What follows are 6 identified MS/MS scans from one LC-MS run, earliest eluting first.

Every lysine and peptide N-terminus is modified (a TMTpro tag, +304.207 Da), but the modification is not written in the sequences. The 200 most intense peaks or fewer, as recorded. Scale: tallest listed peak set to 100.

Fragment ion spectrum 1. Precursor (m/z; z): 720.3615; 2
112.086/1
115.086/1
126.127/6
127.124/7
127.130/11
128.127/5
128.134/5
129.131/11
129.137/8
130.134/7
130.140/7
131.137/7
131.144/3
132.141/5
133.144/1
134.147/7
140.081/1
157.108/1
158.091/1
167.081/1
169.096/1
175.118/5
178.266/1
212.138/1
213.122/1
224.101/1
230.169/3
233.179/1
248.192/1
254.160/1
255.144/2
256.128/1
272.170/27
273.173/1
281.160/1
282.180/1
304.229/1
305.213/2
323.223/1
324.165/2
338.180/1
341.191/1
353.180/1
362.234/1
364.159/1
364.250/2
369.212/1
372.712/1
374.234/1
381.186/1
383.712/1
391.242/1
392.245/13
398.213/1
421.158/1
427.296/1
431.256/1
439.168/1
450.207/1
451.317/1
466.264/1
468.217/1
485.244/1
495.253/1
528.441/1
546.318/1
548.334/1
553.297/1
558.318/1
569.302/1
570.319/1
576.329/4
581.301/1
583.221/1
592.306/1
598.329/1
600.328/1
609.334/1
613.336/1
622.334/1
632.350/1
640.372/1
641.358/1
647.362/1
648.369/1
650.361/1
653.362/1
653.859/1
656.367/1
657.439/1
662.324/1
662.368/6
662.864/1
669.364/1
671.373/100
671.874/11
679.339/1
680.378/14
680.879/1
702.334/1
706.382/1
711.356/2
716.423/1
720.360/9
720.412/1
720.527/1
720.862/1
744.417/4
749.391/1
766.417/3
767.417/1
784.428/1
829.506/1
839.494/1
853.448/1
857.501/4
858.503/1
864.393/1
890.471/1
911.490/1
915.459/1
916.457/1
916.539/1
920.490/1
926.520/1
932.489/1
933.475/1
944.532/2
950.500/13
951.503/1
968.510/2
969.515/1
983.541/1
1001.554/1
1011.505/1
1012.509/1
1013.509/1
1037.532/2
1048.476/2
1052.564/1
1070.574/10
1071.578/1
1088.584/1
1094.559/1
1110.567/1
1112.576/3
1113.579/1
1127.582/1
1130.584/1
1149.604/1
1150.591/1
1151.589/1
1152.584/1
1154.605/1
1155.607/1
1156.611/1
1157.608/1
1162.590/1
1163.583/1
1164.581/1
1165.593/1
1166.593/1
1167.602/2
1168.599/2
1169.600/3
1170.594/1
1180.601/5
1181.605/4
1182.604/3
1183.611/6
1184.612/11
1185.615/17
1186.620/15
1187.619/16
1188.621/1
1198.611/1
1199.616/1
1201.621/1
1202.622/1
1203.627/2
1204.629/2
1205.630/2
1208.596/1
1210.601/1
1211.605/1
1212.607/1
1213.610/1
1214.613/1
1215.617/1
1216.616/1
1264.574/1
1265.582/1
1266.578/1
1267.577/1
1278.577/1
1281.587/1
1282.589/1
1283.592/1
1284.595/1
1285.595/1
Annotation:
ion	m/z
immonium R-NH3	112.086
tag reporter	126.127
tag reporter	127.124
tag reporter	127.130
tag reporter	128.127
tag reporter	128.134
tag reporter	129.131
tag reporter	129.137
tag reporter	130.134
tag reporter	130.140
tag reporter	131.137
tag reporter	131.144
tag reporter	132.141
tag reporter	133.144
tag reporter	134.147
y1-H2O	157.108
y1-NH3	158.091
internal PA	169.096
y1	175.118
y2-H2O	254.160
y2-NH3	255.144
internal SPA	256.128
y2	272.170
y2 isotope	273.173
internal PAL	282.180
whole tag	305.213
y3-H3PO4	341.191
internal PSPA	353.180
a1	364.250
internal SPAL	369.212
y8-H3PO4^2	383.712
b1	392.245
y4-H3PO4	398.213
y3-H2O	421.158
y3	439.168
internal PSPAL	466.264
y5-H3PO4	485.244
a3	548.334
internal PSPALS	553.297
b3-H2O	558.318
b3	576.329
y5	583.221
y6-H3PO4	598.329
y7-H3PO4	669.364
precursor-H3PO4^2	671.373
precursor-H3PO4^2 isotope	671.874
precursor-H2O^2	711.356
a5	716.423
precursor^2	720.360
precursor^2 isotope	720.862
b5	744.417
y8-H3PO4	766.417
y8-H3PO4 isotope	767.417
a6	829.506
b6-H2O	839.494
y9-H3PO4	853.448
b6	857.501
b6 isotope	858.503
y8	864.393
a7	916.539
b7-H2O	926.520
b7	944.532
y10-H3PO4	950.500
y10-H3PO4 isotope	951.503
b8-H2O	983.541
b8	1001.554
y10	1048.476
b9-H3PO4	1070.574
b9-H3PO4 isotope	1071.578
Call: SPSPALSGS(ph)PR
Confidence in the match: 99%
Modified residues: phosphorylation on S9

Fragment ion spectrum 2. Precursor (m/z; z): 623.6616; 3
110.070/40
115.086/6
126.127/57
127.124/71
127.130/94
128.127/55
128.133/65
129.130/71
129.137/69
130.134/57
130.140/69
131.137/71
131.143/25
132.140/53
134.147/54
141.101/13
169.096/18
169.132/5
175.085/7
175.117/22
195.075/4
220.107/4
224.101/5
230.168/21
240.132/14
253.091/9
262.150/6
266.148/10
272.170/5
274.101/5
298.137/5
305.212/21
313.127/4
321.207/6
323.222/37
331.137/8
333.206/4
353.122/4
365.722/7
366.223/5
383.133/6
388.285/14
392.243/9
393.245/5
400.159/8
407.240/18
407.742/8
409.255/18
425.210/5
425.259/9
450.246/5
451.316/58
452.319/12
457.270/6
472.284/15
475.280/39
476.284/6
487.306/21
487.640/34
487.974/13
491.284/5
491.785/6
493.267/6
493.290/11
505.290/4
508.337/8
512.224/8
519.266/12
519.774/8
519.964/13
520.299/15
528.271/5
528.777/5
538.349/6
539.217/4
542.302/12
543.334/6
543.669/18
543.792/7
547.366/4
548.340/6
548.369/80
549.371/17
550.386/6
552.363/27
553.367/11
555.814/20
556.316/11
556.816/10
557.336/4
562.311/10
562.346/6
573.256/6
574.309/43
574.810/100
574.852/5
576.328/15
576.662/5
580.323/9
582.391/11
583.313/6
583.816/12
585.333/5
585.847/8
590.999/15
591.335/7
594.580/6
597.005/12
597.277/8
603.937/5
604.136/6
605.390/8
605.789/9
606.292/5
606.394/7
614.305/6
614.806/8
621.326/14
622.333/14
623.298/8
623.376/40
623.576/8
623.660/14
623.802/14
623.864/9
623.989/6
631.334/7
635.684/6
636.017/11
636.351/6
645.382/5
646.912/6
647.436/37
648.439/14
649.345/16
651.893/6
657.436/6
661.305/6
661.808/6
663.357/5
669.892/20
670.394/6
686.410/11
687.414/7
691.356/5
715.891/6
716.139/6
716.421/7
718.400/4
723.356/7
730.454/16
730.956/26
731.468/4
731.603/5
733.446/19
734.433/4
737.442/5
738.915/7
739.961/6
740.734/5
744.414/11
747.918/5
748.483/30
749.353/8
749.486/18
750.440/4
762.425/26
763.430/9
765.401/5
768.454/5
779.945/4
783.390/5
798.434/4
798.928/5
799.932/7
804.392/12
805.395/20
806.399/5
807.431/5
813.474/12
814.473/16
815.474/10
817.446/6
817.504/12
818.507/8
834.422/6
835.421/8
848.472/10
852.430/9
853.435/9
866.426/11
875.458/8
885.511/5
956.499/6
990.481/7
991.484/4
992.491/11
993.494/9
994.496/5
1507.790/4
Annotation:
ion	m/z
immonium H	110.070
tag reporter	126.127
tag reporter	127.124
tag reporter	127.130
tag reporter	128.127
tag reporter	128.133
tag reporter	129.130
tag reporter	129.137
tag reporter	130.134
tag reporter	130.140
tag reporter	131.137
tag reporter	131.143
tag reporter	132.140
tag reporter	134.147
whole tag	305.212
b1	392.243
b1 isotope	393.245
y1	451.316
y1 isotope	452.319
b2-H3PO4	475.280
b2-H3PO4 isotope	476.284
y6^2	493.267
b7-H3PO4^2	519.774
y7^2	543.792
y2	548.369
y2 isotope	549.371
b2	573.256
precursor-H3PO4^3	590.999
precursor-H3PO4^3 isotope	591.335
b8^2	597.277
precursor^3	623.660
precursor^3 isotope	623.989
b9^2	661.305
b9^2 isotope	661.808
y4-NH3	716.421
y4	733.446
b4	783.390
y5	848.472
b5-H2O	866.426
Call: ST(ph)PLTHDGQPK
Confidence in the match: 95%
Modified residues: phosphorylation on T2

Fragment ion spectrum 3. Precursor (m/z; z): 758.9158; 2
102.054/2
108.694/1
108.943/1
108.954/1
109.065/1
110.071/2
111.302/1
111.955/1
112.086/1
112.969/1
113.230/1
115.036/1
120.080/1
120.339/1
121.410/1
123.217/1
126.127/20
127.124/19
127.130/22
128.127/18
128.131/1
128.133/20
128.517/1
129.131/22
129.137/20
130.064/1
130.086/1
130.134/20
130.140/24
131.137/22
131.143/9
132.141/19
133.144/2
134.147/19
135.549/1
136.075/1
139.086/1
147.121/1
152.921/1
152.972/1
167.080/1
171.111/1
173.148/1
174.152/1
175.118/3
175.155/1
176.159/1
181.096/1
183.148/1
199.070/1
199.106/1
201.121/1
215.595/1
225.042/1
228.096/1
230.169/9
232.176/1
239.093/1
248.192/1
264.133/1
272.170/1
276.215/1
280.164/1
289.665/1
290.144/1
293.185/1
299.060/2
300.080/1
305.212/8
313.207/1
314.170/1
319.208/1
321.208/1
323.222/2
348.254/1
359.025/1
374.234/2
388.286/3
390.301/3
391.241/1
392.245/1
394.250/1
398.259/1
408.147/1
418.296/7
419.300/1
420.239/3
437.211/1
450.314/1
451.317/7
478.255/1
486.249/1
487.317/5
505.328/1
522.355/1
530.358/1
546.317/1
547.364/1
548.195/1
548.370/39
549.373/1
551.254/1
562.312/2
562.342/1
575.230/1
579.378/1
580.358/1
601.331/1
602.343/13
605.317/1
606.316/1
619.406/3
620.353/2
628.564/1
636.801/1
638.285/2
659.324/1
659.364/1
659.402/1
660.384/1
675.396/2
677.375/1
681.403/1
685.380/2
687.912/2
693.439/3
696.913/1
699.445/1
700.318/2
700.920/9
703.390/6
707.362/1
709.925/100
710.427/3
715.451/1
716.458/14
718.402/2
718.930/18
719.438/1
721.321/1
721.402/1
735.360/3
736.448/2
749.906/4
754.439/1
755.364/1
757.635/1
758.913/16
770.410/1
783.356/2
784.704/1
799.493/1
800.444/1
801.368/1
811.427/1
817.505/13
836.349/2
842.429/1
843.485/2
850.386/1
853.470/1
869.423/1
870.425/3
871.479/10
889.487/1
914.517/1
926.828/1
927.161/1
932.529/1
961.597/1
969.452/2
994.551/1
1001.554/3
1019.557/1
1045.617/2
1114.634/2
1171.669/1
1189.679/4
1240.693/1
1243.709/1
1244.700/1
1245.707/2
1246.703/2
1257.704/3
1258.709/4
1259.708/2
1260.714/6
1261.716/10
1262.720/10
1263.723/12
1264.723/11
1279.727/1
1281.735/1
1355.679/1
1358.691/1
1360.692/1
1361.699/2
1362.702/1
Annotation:
ion	m/z
tag reporter	126.127
tag reporter	127.124
tag reporter	127.130
tag reporter	128.127
tag reporter	128.131
tag reporter	128.133
tag reporter	129.131
tag reporter	129.137
tag reporter	130.134
tag reporter	130.140
tag reporter	131.137
tag reporter	131.143
tag reporter	132.141
tag reporter	133.144
tag reporter	134.147
internal TP-CO	171.111
internal TP-H2O	181.096
internal TP	199.106
whole tag	305.212
a1	390.301
b1	418.296
b1 isotope	419.300
y1	451.317
b2-H3PO4	487.317
y2-H2O	530.358
y2	548.370
y2 isotope	549.373
b3-H3PO4	602.343
y3	619.406
b3	700.318
b4-H3PO4	703.390
precursor-H3PO4^2	709.925
precursor-H3PO4^2 isotope	710.427
y4	716.458
precursor-H2O^2	749.906
precursor^2	758.913
b4-H2O	783.356
y5-H2O	799.493
b5-H3PO4	800.444
b4	801.368
y5	817.505
b6-H3PO4	871.479
y6-H2O	914.517
y6	932.529
b6	969.452
y7-H3PO4	1001.554
Call: LS(ph)DTPAPK
Confidence in the match: 98%
Modified residues: phosphorylation on S2

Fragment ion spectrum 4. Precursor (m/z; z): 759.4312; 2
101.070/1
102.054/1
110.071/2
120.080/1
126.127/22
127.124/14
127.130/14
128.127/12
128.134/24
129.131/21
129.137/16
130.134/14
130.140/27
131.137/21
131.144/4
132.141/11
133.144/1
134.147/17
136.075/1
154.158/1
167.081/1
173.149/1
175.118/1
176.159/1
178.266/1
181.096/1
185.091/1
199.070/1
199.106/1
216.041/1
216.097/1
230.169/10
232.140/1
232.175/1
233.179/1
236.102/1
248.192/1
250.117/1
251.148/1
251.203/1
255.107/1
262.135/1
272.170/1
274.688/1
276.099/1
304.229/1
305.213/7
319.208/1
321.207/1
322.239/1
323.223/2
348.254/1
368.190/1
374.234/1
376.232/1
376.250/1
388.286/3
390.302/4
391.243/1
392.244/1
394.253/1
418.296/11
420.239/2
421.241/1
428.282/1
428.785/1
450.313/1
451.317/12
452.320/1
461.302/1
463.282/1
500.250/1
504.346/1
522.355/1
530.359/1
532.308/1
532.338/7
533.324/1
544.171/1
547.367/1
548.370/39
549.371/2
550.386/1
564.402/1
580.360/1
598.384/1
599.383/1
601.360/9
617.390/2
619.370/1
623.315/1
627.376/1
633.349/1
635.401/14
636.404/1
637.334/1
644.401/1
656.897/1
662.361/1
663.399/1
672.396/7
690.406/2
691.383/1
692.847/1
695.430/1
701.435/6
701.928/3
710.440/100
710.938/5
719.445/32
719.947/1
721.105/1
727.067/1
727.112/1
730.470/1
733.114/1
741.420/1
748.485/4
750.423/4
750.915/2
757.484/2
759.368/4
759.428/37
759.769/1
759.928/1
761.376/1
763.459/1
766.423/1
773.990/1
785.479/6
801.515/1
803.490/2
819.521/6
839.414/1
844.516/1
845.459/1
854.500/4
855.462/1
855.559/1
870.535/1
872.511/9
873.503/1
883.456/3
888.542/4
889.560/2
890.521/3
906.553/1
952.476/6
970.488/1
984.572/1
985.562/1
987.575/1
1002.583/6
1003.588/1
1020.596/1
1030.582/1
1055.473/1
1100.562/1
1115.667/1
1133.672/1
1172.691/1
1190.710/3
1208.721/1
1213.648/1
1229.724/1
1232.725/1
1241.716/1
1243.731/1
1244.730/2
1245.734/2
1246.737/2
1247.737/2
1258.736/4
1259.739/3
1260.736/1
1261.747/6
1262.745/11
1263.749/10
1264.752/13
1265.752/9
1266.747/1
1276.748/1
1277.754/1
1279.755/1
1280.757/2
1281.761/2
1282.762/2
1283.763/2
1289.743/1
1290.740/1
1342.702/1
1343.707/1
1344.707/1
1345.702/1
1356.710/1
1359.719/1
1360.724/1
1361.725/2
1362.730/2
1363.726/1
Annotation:
ion	m/z
tag reporter	126.127
tag reporter	127.124
tag reporter	127.130
tag reporter	128.127
tag reporter	128.134
tag reporter	129.131
tag reporter	129.137
tag reporter	130.134
tag reporter	130.140
tag reporter	131.137
tag reporter	131.144
tag reporter	132.141
tag reporter	133.144
tag reporter	134.147
internal SP-H2O	167.081
internal SP	185.091
whole tag	305.213
a1	390.302
b1	418.296
y1	451.317
y1 isotope	452.320
a2	504.346
y2-H2O	530.359
b2	532.338
y2	548.370
y2 isotope	549.371
b3-H3PO4	601.360
y3-H2O	617.390
y3	635.401
y3 isotope	636.404
b4-H3PO4	672.396
precursor-H3PO4^2	710.440
precursor-H3PO4^2 isotope	710.938
y4-H2O	730.470
y4	748.485
precursor-H2O^2	750.423
precursor-NH3^2	750.915
precursor^2	759.428
precursor^2 isotope	759.928
b5-H3PO4	785.479
y5-H2O	801.515
y5	819.521
a5	855.462
b6-H3PO4	872.511
b5	883.456
y6-H3PO4	888.542
b6-H2O	952.476
b6	970.488
y7-H3PO4	1002.583
y7-H3PO4 isotope	1003.588
y7	1100.562
Call: LNS(ph)ALSPK
Confidence in the match: 99%
Modified residues: phosphorylation on S3

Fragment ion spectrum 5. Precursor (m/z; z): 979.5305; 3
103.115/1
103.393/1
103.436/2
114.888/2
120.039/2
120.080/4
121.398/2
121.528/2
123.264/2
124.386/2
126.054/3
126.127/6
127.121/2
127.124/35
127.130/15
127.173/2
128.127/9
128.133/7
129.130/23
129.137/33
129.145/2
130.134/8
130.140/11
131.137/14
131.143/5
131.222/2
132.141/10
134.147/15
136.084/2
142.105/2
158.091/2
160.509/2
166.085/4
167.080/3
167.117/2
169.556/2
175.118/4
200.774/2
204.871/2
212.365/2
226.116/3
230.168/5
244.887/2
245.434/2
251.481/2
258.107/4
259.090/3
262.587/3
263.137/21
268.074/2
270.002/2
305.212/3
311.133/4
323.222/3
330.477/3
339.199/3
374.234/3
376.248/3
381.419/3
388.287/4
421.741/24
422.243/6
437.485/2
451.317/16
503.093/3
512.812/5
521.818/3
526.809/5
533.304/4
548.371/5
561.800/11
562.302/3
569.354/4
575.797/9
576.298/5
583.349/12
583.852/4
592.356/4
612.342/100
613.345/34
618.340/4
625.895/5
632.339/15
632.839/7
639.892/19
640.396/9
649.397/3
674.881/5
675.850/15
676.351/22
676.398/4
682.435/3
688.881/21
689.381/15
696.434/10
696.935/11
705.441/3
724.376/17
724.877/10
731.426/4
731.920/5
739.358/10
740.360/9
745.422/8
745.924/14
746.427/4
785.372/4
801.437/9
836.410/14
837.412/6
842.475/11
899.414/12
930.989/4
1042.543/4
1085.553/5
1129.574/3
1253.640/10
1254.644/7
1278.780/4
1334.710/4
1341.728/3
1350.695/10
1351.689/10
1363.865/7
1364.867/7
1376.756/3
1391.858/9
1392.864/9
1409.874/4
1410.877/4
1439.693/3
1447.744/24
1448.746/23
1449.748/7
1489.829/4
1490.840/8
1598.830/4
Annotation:
ion	m/z
tag reporter	126.127
tag reporter	127.121
tag reporter	127.124
tag reporter	127.130
tag reporter	128.127
tag reporter	128.133
tag reporter	129.130
tag reporter	129.137
tag reporter	129.145
tag reporter	130.134
tag reporter	130.140
tag reporter	131.137
tag reporter	131.143
tag reporter	132.141
tag reporter	134.147
y1-NH3	158.091
y1	175.118
internal QP	226.116
whole tag	305.212
internal PAGL	339.199
b5-H3PO4^2	421.741
b5-H3PO4^2 isotope	422.243
b7-H3PO4^2	526.809
internal PPPAGL	533.304
b7^2	575.797
b7^2 isotope	576.298
b8-H3PO4^2	583.349
b8-H3PO4^2 isotope	583.852
y6	612.342
y6 isotope	613.345
b8^2	632.339
b8^2 isotope	632.839
b9-H3PO4^2	639.892
b9-H3PO4^2 isotope	640.396
y14^2	675.850
y14^2 isotope	676.351
b3	676.398
b9^2	688.881
b9^2 isotope	689.381
b10-H3PO4^2	696.434
b10-H3PO4^2 isotope	696.935
y15^2	724.376
y15^2 isotope	724.877
b10^2	745.422
b10^2 isotope	745.924
b10^2 2nd isotope	746.427
b12^2	842.475
y11	1085.553
y13	1253.640
y13 isotope	1254.644
b9-H3PO4	1278.780
y14	1350.695
y14 isotope	1351.689
b9	1376.756
b10-H3PO4	1391.858
b10-H3PO4 isotope	1392.864
y15	1447.744
y15 isotope	1448.746
y15 2nd isotope	1449.748
b10	1489.829
Call: SRQPS(ph)PLLLLPPPAGLTSDPGPSVR
Confidence in the match: 85%
Modified residues: phosphorylation on S5

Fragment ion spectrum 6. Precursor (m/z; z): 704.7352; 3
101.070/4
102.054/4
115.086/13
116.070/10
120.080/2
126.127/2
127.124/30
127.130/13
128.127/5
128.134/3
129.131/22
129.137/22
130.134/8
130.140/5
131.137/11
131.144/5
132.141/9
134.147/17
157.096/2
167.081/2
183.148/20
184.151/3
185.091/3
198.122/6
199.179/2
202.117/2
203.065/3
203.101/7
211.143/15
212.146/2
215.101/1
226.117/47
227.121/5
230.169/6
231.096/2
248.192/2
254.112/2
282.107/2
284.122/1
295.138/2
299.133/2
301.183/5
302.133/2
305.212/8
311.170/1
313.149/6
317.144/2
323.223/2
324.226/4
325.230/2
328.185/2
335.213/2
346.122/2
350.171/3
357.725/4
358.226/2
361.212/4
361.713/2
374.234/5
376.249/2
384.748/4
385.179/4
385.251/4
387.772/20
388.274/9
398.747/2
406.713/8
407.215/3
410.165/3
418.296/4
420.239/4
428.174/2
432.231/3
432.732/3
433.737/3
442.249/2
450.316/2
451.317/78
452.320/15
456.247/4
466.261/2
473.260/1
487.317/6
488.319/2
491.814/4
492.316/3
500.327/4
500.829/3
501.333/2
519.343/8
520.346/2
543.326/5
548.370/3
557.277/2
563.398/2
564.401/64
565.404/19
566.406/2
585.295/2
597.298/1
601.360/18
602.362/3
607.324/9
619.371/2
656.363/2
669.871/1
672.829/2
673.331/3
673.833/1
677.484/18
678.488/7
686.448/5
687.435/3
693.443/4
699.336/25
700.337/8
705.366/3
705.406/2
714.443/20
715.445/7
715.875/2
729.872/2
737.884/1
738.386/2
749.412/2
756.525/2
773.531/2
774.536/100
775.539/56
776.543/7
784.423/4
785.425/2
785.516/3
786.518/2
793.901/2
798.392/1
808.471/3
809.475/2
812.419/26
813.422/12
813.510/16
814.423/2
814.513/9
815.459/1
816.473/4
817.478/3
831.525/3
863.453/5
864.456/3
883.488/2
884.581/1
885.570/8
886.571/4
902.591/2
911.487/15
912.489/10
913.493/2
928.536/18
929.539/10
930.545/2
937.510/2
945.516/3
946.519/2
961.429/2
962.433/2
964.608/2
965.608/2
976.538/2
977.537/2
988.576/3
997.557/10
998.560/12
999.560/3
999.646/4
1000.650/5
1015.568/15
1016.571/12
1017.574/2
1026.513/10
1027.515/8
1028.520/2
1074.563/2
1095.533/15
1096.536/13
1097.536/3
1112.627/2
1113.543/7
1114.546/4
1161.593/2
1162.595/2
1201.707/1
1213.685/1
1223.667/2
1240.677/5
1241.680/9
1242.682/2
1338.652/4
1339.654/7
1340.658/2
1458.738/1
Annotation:
ion	m/z
immonium Q	101.070
tag reporter	126.127
tag reporter	127.124
tag reporter	127.130
tag reporter	128.127
tag reporter	128.134
tag reporter	129.131
tag reporter	129.137
tag reporter	130.134
tag reporter	130.140
tag reporter	131.137
tag reporter	131.144
tag reporter	132.141
tag reporter	134.147
internal SP-CO	157.096
internal SP-H2O	167.081
internal PL-CO	183.148
internal PL-CO isotope	184.151
internal SP	185.091
internal PQ-CO	198.122
internal DS	203.065
internal PL	211.143
internal PL isotope	212.146
internal VD	215.101
internal PQ	226.117
internal PQ isotope	227.121
internal VDS-H2O	284.122
internal SPQ-H2O	295.138
internal VDS	302.133
whole tag	305.212
internal SPQ	313.149
internal PLL	324.226
internal PLL isotope	325.230
internal LVD	328.185
y4^2	387.772
y4^2 isotope	388.274
internal DSPQ	428.174
y1	451.317
y1 isotope	452.320
b2-H3PO4	487.317
b2-H3PO4 isotope	488.319
y6-NH3^2	491.814
y6-NH3^2 isotope	492.316
y6^2	500.327
y6^2 isotope	500.829
y6^2 2nd isotope	501.333
y2	564.401
y2 isotope	565.404
y2 2nd isotope	566.406
b2	585.295
y8^2	601.360
y3	677.484
y3 isotope	678.488
b3	699.336
b3 isotope	700.337
b4-H3PO4	714.443
b4-H3PO4 isotope	715.445
y4-H2O	756.525
y4	774.536
y4 isotope	775.539
y4 2nd isotope	776.543
a4	784.423
a4 isotope	785.425
b4	812.419
b4 isotope	813.422
b5-H3PO4	813.510
b4 2nd isotope	814.423
b5-H3PO4 isotope	814.513
a5	883.488
y5-NH3	885.570
y5-NH3 isotope	886.571
y5	902.591
b5	911.487
b5 isotope	912.489
b5 2nd isotope	913.493
b6-H3PO4	928.536
b6-H3PO4 isotope	929.539
b6-H3PO4 2nd isotope	930.545
y6	999.646
y6 isotope	1000.650
b7-H3PO4	1015.568
b7-H3PO4 isotope	1016.571
b7-H3PO4 2nd isotope	1017.574
b6	1026.513
b6 isotope	1027.515
b6 2nd isotope	1028.520
b7-H2O	1095.533
b7-H2O isotope	1096.536
b7-H2O 2nd isotope	1097.536
b8-H3PO4	1112.627
b7	1113.543
b7 isotope	1114.546
y8	1201.707
b9-H3PO4	1240.677
b9	1338.652
Call: S(ph)LNLVDSPQPLLK
Confidence in the match: 99%
Modified residues: phosphorylation on S1

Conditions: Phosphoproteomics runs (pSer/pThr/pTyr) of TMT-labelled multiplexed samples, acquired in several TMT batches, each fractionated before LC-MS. Recorded for this sample: fraction: 5. Protein cleavage by trypsin. Spectra were acquired by HCD fragmentation.